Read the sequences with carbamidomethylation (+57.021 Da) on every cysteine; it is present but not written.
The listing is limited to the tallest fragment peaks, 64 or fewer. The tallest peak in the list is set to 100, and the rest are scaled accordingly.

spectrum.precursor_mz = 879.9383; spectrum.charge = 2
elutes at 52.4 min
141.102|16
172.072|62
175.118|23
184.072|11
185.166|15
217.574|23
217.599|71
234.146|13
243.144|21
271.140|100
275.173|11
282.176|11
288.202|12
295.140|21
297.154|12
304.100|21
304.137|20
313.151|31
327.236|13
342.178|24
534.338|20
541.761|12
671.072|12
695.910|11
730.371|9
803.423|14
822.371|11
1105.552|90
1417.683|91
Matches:
- GNVAPSQPEETDVFLR, probable, 90%
Calculated mass: 1757.8584 Da; Source protein: AP2-associated protein kinase 1 (AAK1, H2XJE8); Measured neutral mass: 1757.862 Da
Annotated peaks: 172.072 b2+, 175.118 y1+, 243.144 a3+, 271.140 b3+, 288.202 y2+, 295.140 int. PSQ-H2O, 313.151 int. PSQ, 342.178 b4+, 534.338 y4+, 1105.552 y9+, 1417.683 y12+

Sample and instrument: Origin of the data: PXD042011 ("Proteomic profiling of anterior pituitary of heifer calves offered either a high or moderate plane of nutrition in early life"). Sample species: Bos taurus. The sample was digested using trypsin. Precursors were fragmented using HCD; instrument: Q Exactive HF.